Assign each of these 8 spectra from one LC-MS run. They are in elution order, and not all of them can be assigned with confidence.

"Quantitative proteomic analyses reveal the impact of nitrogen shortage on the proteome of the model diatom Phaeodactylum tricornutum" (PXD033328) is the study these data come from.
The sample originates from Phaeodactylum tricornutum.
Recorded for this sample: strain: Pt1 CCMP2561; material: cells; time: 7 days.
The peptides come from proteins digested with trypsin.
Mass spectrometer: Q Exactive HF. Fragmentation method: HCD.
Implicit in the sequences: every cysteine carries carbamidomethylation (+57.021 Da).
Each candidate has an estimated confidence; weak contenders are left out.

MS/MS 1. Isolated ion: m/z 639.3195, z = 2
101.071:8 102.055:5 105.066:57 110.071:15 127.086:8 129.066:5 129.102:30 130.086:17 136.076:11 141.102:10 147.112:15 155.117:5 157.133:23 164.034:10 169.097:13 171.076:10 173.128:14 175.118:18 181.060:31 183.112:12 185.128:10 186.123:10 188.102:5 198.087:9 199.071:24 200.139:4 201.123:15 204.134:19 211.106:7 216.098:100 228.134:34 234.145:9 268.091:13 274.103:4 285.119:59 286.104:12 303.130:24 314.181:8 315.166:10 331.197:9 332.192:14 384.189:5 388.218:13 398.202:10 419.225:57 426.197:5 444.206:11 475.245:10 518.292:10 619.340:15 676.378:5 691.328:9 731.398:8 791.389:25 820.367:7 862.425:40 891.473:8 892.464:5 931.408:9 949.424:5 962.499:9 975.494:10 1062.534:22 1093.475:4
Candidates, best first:
#1 LNVQESESGPSK with an M+3 precursor [90%]
Modified residues: none
Explained intensity: 17%
Protein match: Uncharacterized protein (PTTT1_LOCUS14864, A0A8J9X570)
Species: Phaeodactylum tricornutum
Order taken from the database: L1-N2, V3-Q4, S6-E7
Matched peaks:
101.071 8 Q immonium
102.055 5 E immonium
105.066 57 ?
110.071 15 ?
127.086 8 ?
129.066 5 ?
129.102 30 y1-H2O
130.086 17 y1-NH3
136.076 11 ?
141.102 10 ?
147.112 15 y1
155.117 5 ?
157.133 23 ?
164.034 10 ?
169.097 13 ?
171.076 10 ?
173.128 14 ?
175.118 18 ?
181.060 31 ?
183.112 12 ?
185.128 10 ?
186.123 10 ?
188.102 5 ?
198.087 9 ?
199.071 24 ?
200.139 4 a2
201.123 15 ?
204.134 19 ?
211.106 7 b2-NH3
216.098 100 ?
228.134 34 b2
234.145 9 y2
268.091 13 ?
274.103 4 ?
285.119 59 ?
286.104 12 ?
303.130 24 ?
314.181 8 ?
315.166 10 ?
331.197 9 y3
332.192 14 ?
384.189 5 ?
388.218 13 y4
398.202 10 ?
419.225 57 ?
426.197 5 ?
444.206 11 ?
475.245 10 y5
518.292 10 ?
619.340 15 ?
676.378 5 ?
691.328 9 y7
731.398 8 ?
791.389 25 ?
820.367 7 y8
862.425 40 ?
891.473 8 ?
892.464 5 ?
931.408 9 ?
949.424 5 ?
962.499 9 ?
975.494 10 ?
1062.534 22 ?
1093.475 4 ?

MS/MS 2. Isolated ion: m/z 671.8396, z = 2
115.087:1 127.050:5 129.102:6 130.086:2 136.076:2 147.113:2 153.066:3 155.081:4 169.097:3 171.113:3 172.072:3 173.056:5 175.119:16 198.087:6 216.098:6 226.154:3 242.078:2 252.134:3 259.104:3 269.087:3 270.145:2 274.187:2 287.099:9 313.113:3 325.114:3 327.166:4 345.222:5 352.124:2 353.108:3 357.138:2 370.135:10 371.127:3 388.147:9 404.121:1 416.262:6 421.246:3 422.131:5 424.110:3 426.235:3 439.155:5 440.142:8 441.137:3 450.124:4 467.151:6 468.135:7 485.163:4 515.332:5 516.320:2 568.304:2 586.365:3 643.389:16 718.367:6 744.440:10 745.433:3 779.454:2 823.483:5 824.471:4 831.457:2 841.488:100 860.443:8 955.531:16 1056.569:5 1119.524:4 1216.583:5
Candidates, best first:
#1 N(+0.98)GNTNPTGAVAAVR [90%]
#2 NGN(+0.98)TNPTGAVAAVR [5%]
Modified residues: deamidation on N1
Precursor mass error: +0.7 ppm
Explained intensity: 67%
Protein match: Uncharacterized protein (PTTT1_LOCUS33280, A0A8J9T042)
Species: Phaeodactylum tricornutum
Order taken from the database: N1-G2
Matched peaks (top candidate):
115.087 1 ?
127.050 5 ?
129.102 6 ?
130.086 2 ?
136.076 2 ?
147.113 2 ?
153.066 3 ?
155.081 4 ?
169.097 3 ?
171.113 3 internal AV
172.072 3 internal GN
173.056 5 b2
175.119 16 y1
198.087 6 internal NT-H2O
216.098 6 internal NT
226.154 3 ?
242.078 2 ?
252.134 3 ?
259.104 3 a3
269.087 3 b3-H2O
270.145 2 ?
274.187 2 y2
287.099 9 b3
313.113 3 ?
325.114 3 ?
327.166 4 internal PTGA
345.222 5 y3
352.124 2 ?
353.108 3 ?
357.138 2 ?
370.135 10 b4-H2O
371.127 3 ?
388.147 9 b4
404.121 1 ?
416.262 6 y4
421.246 3 y9^2
422.131 5 ?
424.110 3 ?
426.235 3 internal PTGAV
439.155 5 ?
440.142 8 ?
441.137 3 ?
450.124 4 ?
467.151 6 ?
468.135 7 ?
485.163 4 b5-NH3
515.332 5 y5
516.320 2 ?
568.304 2 ?
586.365 3 y6
643.389 16 y7
718.367 6 ?
744.440 10 y8
745.433 3 ?
779.454 2 ?
823.483 5 y9-H2O
824.471 4 y9-NH3
831.457 2 ?
841.488 100 y9
860.443 8 ?
955.531 16 y10
1056.569 5 y11
1119.524 4 ?
1216.583 5 ?

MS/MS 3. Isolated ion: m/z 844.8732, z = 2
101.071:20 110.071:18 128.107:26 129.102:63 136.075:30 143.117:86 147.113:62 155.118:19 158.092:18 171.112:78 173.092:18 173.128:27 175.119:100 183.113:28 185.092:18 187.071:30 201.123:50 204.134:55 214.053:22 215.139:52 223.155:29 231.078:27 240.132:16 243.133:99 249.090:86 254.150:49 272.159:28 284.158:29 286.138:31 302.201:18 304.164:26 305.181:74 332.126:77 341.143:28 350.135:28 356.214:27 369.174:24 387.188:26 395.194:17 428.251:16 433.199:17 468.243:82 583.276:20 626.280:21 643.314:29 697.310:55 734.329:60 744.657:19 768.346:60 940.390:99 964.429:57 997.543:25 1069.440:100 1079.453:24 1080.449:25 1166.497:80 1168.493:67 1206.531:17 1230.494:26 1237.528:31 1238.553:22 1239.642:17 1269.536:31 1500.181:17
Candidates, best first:
#1 GITM(+15.99)TVEGDANDYTGK with an M+1 precursor [99%]
Modified residues: oxidation on M4
Explained intensity: 47%
Protein match: glutamate synthase (ferredoxin) (GltX, B7GAZ5)
Species: Phaeodactylum tricornutum
Order taken from the database: G1-I2, G8-D9
Matched peaks:
101.071 20 ?
110.071 18 ?
128.107 26 ?
129.102 63 y1-H2O
136.075 30 Y immonium
143.117 86 a2
147.113 62 y1
155.118 19 ?
158.092 18 ?
171.112 78 b2
173.092 18 ?
173.128 27 ?
175.119 100 ?
183.113 28 ?
185.092 18 ?
187.071 30 ?
201.123 50 ?
204.134 55 y2
214.053 22 ?
215.139 52 ?
223.155 29 ?
231.078 27 ?
240.132 16 ?
243.133 99 ?
249.090 86 ?
254.150 49 b3-H2O
272.159 28 b3
284.158 29 ?
286.138 31 internal VEG
302.201 18 ?
304.164 26 ?
305.181 74 y3
332.126 77 internal TM(+15.99)T-H2O
341.143 28 ?
350.135 28 internal TM(+15.99)T
356.214 27 ?
369.174 24 ?
387.188 26 internal TVEG
395.194 17 ?
428.251 16 ?
433.199 17 ?
468.243 82 y4
583.276 20 y5
626.280 21 y12-H2O^2
643.314 29 ?
697.310 55 y6
734.329 60 ?
744.657 19 ?
768.346 60 y7
940.390 99 y9
964.429 57 ?
997.543 25 ?
1069.440 100 y10
1079.453 24 ?
1080.449 25 ?
1166.497 80 ?
1168.493 67 y11
1206.531 17 ?
1230.494 26 ?
1237.528 31 ?
1238.553 22 ?
1239.642 17 ?
1269.536 31 y12
1500.181 17 ?

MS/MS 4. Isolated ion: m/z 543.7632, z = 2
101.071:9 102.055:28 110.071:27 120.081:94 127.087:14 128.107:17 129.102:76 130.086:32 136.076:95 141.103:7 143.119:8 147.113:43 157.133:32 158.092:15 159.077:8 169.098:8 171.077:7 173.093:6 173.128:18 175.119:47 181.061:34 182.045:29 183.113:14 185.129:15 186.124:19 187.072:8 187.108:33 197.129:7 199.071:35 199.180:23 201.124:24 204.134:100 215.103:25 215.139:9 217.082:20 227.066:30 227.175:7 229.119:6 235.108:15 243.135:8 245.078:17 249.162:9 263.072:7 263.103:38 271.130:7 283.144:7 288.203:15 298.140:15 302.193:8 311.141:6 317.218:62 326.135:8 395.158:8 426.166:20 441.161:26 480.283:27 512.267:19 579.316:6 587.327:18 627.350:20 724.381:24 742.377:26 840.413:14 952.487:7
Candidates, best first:
#1 EDVDFYLGK with an M+1 precursor [99%]
Modified residues: none
Explained intensity: 59%
Protein match: Uncharacterized protein (PHATRDRAFT_23687, B7GCP8)
Species: Phaeodactylum tricornutum
Order taken from the database: E1-D2
Matched peaks:
101.071 9 ?
102.055 28 a1
110.071 27 ?
120.081 94 F immonium
127.087 14 ?
128.107 17 ?
129.102 76 y1-H2O
130.086 32 y1-NH3
136.076 95 Y immonium
141.103 7 ?
143.119 8 ?
147.113 43 y1
157.133 32 ?
158.092 15 ?
159.077 8 ?
169.098 8 ?
171.077 7 ?
173.093 6 ?
173.128 18 ?
175.119 47 ?
181.061 34 ?
182.045 29 ?
183.113 14 ?
185.129 15 ?
186.124 19 y2-H2O
187.072 8 ?
187.108 33 y2-NH3
197.129 7 ?
199.071 35 ?
199.180 23 ?
201.124 24 ?
204.134 100 y2
215.103 25 internal DV
215.139 9 ?
217.082 20 a2
227.066 30 b2-H2O
227.175 7 ?
229.119 6 ?
235.108 15 internal DF-CO
243.135 8 ?
245.078 17 b2
249.162 9 ?
263.072 7 ?
263.103 38 internal DF
271.130 7 ?
283.144 7 internal FY-CO
288.203 15 ?
298.140 15 ?
302.193 8 ?
311.141 6 internal FY
317.218 62 y3
326.135 8 b3-H2O
395.158 8 ?
426.166 20 internal DFY
441.161 26 b4-H2O
480.283 27 y4
512.267 19 ?
579.316 6 ?
587.327 18 ?
627.350 20 y5
724.381 24 ?
742.377 26 y6
840.413 14 ?
952.487 7 ?

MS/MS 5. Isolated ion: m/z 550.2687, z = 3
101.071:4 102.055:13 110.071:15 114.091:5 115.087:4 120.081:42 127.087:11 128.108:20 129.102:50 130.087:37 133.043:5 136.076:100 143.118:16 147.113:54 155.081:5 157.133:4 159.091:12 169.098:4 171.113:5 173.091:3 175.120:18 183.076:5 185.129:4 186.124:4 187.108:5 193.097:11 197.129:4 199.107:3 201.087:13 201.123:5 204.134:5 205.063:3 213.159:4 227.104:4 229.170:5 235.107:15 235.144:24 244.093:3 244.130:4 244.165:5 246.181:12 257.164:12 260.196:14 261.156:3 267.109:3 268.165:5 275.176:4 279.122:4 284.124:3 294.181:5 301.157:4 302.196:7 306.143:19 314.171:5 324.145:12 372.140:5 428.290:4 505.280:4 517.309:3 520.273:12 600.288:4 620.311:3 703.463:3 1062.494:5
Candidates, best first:
#1 YVWHEELADCVVK with an M+1 precursor [99%]
Modified residues: only the fixed ones
Explained intensity: 48%
Protein match: Alanine--tRNA ligase (PTTT1_LOCUS14719, A0A8J9T9Q1)
Species: Phaeodactylum tricornutum
Order taken from the database: Y1-W3, H4-A8, C10-V11
Matched peaks:
101.071 4 ?
102.055 13 E immonium
110.071 15 H immonium
114.091 5 ?
115.087 4 ?
120.081 42 ?
127.087 11 ?
128.108 20 ?
129.102 50 y1-H2O
130.087 37 y1-NH3
133.043 5 C(cam) immonium
136.076 100 Y immonium
143.118 16 ?
147.113 54 y1
155.081 5 ?
157.133 4 ?
159.091 12 W immonium
169.098 4 ?
171.113 5 ?
173.091 3 ?
175.120 18 ?
183.076 5 ?
185.129 4 ?
186.124 4 ?
187.108 5 ?
193.097 11 ?
197.129 4 ?
199.107 3 ?
201.087 13 ?
201.123 5 ?
204.134 5 ?
205.063 3 ?
213.159 4 ?
227.104 4 ?
229.170 5 ?
235.107 15 ?
235.144 24 a2
244.093 3 ?
244.130 4 ?
244.165 5 ?
246.181 12 y2
257.164 12 ?
260.196 14 ?
261.156 3 ?
267.109 3 ?
268.165 5 ?
275.176 4 ?
279.122 4 ?
284.124 3 ?
294.181 5 ?
301.157 4 ?
302.196 7 ?
306.143 19 ?
314.171 5 internal ELA
324.145 12 ?
372.140 5 ?
428.290 4 ?
505.280 4 y4
517.309 3 ?
520.273 12 ?
600.288 4 y10^2
620.311 3 y5
703.463 3 ?
1062.494 5 ?

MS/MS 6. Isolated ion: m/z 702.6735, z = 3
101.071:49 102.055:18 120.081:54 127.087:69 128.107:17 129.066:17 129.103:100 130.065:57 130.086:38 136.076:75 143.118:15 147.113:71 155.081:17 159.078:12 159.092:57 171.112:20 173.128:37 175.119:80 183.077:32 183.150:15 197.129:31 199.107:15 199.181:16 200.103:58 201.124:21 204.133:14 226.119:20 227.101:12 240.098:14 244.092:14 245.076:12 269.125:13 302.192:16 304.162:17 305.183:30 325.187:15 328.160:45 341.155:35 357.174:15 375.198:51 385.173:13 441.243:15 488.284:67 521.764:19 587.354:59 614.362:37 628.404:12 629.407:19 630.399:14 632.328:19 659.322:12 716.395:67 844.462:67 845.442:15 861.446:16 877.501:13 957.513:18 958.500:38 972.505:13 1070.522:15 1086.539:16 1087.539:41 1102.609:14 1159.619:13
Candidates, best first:
#1 AQQLENWM(+15.99)NQQEVLAER with an M+3 precursor [90%]
#2 AQQLENWM(+15.99)N(+0.98)QQEVLAER with an M+2 precursor [5%]
Modified residues: oxidation on M8
Explained intensity: 39%
Protein match: Uncharacterized protein (PHATRDRAFT_43716, B7FT77)
Species: Phaeodactylum tricornutum
Order taken from the database: A1-Q2, E5-M8
Matched peaks (top candidate):
101.071 49 Q immonium
102.055 18 E immonium
120.081 54 ?
127.087 69 ?
128.107 17 ?
129.066 17 ?
129.103 100 ?
130.065 57 ?
130.086 38 ?
136.076 75 ?
143.118 15 ?
147.113 71 ?
155.081 17 ?
159.078 12 ?
159.092 57 W immonium
171.112 20 ?
173.128 37 ?
175.119 80 y1
183.077 32 b2-NH3
183.150 15 ?
197.129 31 ?
199.107 15 ?
199.181 16 ?
200.103 58 b2
201.124 21 ?
204.133 14 ?
226.119 20 ?
227.101 12 ?
240.098 14 ?
244.092 14 ?
245.076 12 ?
269.125 13 ?
302.192 16 ?
304.162 17 y2
305.183 30 ?
325.187 15 ?
328.160 45 b3
341.155 35 ?
357.174 15 internal LEN
375.198 51 y3
385.173 13 ?
441.243 15 b4
488.284 67 y4
521.764 19 ?
587.354 59 y5
614.362 37 ?
628.404 12 ?
629.407 19 ?
630.399 14 ?
632.328 19 ?
659.322 12 ?
716.395 67 y6
844.462 67 y7
845.442 15 ?
861.446 16 ?
877.501 13 ?
957.513 18 ?
958.500 38 ?
972.505 13 y8
1070.522 15 ?
1086.539 16 y9
1087.539 41 y9+i
1102.609 14 ?
1159.619 13 ?

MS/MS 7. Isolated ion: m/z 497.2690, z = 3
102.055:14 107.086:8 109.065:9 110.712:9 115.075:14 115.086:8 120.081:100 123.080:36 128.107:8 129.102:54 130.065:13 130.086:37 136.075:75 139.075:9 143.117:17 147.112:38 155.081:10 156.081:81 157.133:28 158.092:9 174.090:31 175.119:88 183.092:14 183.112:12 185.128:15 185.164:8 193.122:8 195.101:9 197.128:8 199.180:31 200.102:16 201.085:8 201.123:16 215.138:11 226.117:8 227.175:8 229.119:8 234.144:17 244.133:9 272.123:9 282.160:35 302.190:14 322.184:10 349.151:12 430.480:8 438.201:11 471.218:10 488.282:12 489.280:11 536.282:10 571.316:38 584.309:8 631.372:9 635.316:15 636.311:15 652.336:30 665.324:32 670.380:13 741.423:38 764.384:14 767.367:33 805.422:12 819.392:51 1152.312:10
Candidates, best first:
#1 IAEAAGAVAVM(+15.99)ALER with an M+2 precursor [75%]
#2 something else [25%]
Matched peaks:
102.055 14 E immonium
107.086 8 ?
109.065 9 ?
110.712 9 ?
115.075 14 ?
115.086 8 ?
120.081 100 ?
123.080 36 ?
128.107 8 ?
129.102 54 ?
130.065 13 ?
130.086 37 ?
136.075 75 ?
139.075 9 ?
143.117 17 ?
147.112 38 ?
155.081 10 ?
156.081 81 ?
157.133 28 a2
158.092 9 y1-NH3
174.090 31 ?
175.119 88 y1
183.092 14 ?
183.112 12 ?
185.128 15 b2
185.164 8 ?
193.122 8 ?
195.101 9 ?
197.128 8 ?
199.180 31 ?
200.102 16 ?
201.085 8 ?
201.123 16 ?
215.138 11 ?
226.117 8 ?
227.175 8 ?
229.119 8 ?
234.144 17 ?
244.133 9 ?
272.123 9 ?
282.160 35 ?
302.190 14 ?
322.184 10 ?
349.151 12 ?
430.480 8 ?
438.201 11 ?
471.218 10 ?
488.282 12 y4
489.280 11 ?
536.282 10 ?
571.316 38 y5-CH4SO
584.309 8 b7
631.372 9 ?
635.316 15 y5
636.311 15 ?
652.336 30 y13^2
665.324 32 ?
670.380 13 ?
741.423 38 y7-CH4SO
764.384 14 ?
767.367 33 ?
805.422 12 y7
819.392 51 ?
1152.312 10 ?

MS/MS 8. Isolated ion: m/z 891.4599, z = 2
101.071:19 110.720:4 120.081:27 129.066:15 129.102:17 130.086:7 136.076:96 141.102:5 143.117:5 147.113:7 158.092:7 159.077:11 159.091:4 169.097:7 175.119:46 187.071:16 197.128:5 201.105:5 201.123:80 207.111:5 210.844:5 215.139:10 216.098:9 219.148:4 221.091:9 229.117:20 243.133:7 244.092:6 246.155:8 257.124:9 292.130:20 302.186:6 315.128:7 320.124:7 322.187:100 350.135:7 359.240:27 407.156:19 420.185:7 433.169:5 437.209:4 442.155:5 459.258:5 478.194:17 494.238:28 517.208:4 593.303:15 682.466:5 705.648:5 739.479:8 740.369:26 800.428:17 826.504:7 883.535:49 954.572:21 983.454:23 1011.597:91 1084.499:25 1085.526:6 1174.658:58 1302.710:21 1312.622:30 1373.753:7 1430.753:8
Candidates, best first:
#1 DAYGAQYGAGSGPLILAR with an M+2 precursor [99%]
Modified residues: none
Explained intensity: 52%
Protein match: Carboxyvinyl-carboxyphosphonate phosphorylmutase (PTTT1_LOCUS26443, A0A8J9X4L9)
Species: Phaeodactylum tricornutum
Order taken from the database: D1-A2, P13-I15
Matched peaks:
101.071 19 Q immonium
110.720 4 ?
120.081 27 ?
129.066 15 internal GA
129.102 17 ?
130.086 7 ?
136.076 96 Y immonium
141.102 5 ?
143.117 5 ?
147.113 7 ?
158.092 7 y1-NH3
159.077 11 a2
159.091 4 ?
169.097 7 ?
175.119 46 y1
187.071 16 b2
197.128 5 ?
201.105 5 ?
201.123 80 ?
207.111 5 ?
210.844 5 ?
215.139 10 ?
216.098 9 internal AGS
219.148 4 ?
221.091 9 internal YG
229.117 20 ?
243.133 7 ?
244.092 6 ?
246.155 8 y2
257.124 9 internal GAQ
292.130 20 internal QY
302.186 6 ?
315.128 7 ?
320.124 7 ?
322.187 100 ?
350.135 7 b3
359.240 27 y3
407.156 19 b4
420.185 7 internal YGAQ
433.169 5 ?
437.209 4 ?
442.155 5 ?
459.258 5 ?
478.194 17 b5
494.238 28 ?
517.208 4 ?
593.303 15 ?
682.466 5 y6
705.648 5 ?
739.479 8 y7
740.369 26 ?
800.428 17 ?
826.504 7 y8
883.535 49 y9
954.572 21 y10
983.454 23 ?
1011.597 91 y11
1084.499 25 ?
1085.526 6 ?
1174.658 58 y12
1302.710 21 y13
1312.622 30 ?
1373.753 7 y14
1430.753 8 ?